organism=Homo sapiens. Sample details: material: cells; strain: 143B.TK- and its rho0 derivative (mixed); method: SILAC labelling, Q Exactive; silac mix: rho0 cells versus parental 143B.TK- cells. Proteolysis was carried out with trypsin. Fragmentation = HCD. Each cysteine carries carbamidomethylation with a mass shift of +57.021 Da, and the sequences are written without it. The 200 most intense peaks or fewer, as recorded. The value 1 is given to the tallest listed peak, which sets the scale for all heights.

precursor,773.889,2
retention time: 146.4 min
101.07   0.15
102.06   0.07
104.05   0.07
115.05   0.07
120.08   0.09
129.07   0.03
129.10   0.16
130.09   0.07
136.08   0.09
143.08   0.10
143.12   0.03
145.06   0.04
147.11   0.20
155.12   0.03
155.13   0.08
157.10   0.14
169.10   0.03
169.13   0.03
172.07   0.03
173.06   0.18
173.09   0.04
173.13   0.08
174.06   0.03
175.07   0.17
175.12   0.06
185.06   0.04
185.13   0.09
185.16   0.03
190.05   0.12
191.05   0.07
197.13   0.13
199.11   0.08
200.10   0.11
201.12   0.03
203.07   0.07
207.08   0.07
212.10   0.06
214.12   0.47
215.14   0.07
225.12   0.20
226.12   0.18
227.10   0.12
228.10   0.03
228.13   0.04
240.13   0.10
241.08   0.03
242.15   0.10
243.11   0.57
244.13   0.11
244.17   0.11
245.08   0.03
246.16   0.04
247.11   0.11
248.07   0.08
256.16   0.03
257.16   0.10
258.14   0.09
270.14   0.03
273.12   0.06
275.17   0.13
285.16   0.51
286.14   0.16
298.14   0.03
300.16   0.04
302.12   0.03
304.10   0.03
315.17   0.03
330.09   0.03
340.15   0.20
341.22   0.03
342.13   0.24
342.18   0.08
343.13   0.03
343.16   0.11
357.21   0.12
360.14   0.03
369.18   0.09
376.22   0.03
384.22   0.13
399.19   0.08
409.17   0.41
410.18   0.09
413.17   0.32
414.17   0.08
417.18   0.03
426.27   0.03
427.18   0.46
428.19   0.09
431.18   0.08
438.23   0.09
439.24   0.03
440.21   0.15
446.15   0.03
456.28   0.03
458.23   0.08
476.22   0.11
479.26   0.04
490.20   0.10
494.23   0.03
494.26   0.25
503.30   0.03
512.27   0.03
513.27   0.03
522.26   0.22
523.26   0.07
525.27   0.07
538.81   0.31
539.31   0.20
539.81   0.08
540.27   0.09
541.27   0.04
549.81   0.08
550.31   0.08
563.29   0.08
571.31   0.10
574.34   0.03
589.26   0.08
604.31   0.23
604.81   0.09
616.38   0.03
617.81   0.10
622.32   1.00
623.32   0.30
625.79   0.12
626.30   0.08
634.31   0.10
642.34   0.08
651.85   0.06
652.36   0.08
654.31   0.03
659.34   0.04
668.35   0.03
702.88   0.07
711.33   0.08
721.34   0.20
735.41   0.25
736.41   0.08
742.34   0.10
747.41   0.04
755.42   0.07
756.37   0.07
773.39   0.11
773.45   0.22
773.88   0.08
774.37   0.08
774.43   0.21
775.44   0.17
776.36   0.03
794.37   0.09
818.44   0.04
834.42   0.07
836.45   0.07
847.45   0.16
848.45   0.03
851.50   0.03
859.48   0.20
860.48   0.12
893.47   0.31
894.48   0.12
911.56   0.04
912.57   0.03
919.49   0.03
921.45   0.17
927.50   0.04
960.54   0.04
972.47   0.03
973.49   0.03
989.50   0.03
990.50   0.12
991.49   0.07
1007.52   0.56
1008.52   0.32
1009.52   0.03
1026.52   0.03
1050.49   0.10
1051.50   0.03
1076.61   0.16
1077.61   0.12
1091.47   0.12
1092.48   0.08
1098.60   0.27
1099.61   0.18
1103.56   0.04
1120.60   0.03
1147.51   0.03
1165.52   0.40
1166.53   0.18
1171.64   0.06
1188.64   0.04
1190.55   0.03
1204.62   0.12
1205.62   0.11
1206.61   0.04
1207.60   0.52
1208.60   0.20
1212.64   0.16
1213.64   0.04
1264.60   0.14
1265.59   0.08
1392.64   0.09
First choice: (pyro)-QIDSINGTLPSYQK 0.99
Protein: Intersectin-2 (ITSN2, Q9NZM3)
Location: 336-349
Observed mass: 1545.763 Da
Assignments: 101.07 [Q immonium]; 129.10 [y1-18]; 130.09 [y1-17]; 136.08 [Y immonium]; 147.11 [y1]; 197.13 [a2]; 225.12 [b2]; 257.16 [y2-18]; 258.14 [y2-17]; 273.12 [int(NGT)]; 275.17 [y2]; 285.16 [int(ING)]; 315.17 [int(SIN)]; 340.15 [b3]; 399.19 [a4]; 409.17 [b4-18]; 410.18 [b4-18 13C]; 427.18 [b4]; 428.19 [b4 13C]; 438.23 [y3]; 439.24 [y3 13C]; 476.22 [int(PSYQ)]; 512.27 [a5]; 522.26 [b5-18]; 523.26 [b5-18 13C]; 525.27 [y4]; 540.27 [b5]; 541.27 [b5 13C]; 604.31 [y5-18]; 622.32 [y5]; 623.32 [y5 13C]; 654.31 [b6]; 711.33 [b7]; 735.41 [y6]; 736.41 [y6 13C]; 794.37 [b8-18]; 818.44 [y7-18]; 836.45 [y7]; 893.47 [y8]; 894.48 [y8 13C]; 989.50 [y9-18]; 1007.52 [y9]; 1008.52 [y9 13C]; 1009.52 [y9 13C2]; 1120.60 [y10]